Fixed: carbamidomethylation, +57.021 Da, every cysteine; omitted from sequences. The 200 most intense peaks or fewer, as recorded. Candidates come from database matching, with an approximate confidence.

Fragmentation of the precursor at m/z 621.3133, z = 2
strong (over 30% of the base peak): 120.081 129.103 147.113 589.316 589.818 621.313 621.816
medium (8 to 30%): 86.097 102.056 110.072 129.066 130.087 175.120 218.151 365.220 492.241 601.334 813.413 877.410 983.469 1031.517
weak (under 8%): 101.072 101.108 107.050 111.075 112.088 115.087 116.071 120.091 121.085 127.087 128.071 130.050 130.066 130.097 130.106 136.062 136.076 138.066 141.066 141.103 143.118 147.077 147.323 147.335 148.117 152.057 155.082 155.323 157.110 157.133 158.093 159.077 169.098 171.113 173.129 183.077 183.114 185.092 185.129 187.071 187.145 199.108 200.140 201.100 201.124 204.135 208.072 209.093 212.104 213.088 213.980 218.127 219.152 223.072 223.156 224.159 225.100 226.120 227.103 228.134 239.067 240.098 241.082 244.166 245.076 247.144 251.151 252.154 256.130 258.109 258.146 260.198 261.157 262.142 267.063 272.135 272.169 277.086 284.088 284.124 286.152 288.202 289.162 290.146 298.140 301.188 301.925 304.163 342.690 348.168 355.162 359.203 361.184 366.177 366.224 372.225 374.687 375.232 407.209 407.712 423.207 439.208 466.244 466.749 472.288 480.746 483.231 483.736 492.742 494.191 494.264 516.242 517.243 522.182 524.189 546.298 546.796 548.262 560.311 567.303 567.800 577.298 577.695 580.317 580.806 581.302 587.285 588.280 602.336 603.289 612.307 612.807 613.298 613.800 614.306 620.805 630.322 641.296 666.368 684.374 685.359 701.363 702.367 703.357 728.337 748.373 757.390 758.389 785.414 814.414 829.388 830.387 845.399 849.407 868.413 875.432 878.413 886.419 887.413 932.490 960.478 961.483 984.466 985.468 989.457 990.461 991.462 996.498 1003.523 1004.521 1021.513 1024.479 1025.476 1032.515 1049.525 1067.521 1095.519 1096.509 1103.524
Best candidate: RTTLEM[Oxidation]EFAK (99%)
PTMs: oxidation on M6 | Molecular formula: C53H88N14O18S | Bonds covered: 7 of 9 | Source protein: Rho GTPase-activating protein 45 (ARHGAP45, Q92619) | Taxon: Homo sapiens | Precursor neutral mass: 1240.612 Da
Ion assignments: 589.316 [parent-CH4SO²⁺] | 621.313 [parent²⁺] | 589.818 [parent-CH4SO²⁺ 13C] | 621.816 [parent²⁺ 13C] | 120.081 [imm F] | 147.113 [y1] | 129.103 [y1-H2O] | 86.097 [imm L/I] | 130.087 [y1-NH3] | 218.151 [y2] | 877.410 [b7] | 813.413 [b7-CH4SO] | 102.056 [imm E] | 601.334 [b5] | 365.220 [y3] | 1031.517 [b9-CH4SO] | 960.478 [b8-CH4SO] | 112.088 [imm R-NH3] | 1024.479 [b8] | 1095.519 [b9] | 439.208 [b7²⁺] | 200.140 [y2-H2O] | 748.373 [b6] | 374.687 [b6²⁺] | 814.414 [b7-CH4SO 13C] | 878.413 [b7 13C] | 612.807 [parent-NH3²⁺] | 612.307 [parent-H2O²⁺] | 1032.515 [b9-CH4SO 13C] | 472.288 [b4] | 1067.521 [y9-H2O] | 684.374 [b6-CH4SO] | 201.124 [y2-NH3] | 961.483 [b8-CH4SO 13C] | 577.298 [y5-CH4SO] | 219.152 [y2 13C] | 121.085 [imm F 13C] | 602.336 [b5 13C] | 101.108 [imm K] | 641.296 [y5] | 1025.476 [b8 13C] | 366.224 [y3 13C] | 494.264 [y4] | 359.203 [b3] | 366.177 [b6-NH3²⁺] | 148.117 [y1 13C] | 548.262 [b9²⁺]

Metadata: Species sampled: Homo sapiens. Sample details: time: 7 h; method: label-free. Cleavage enzyme: trypsin. Fragmentation mode: HCD.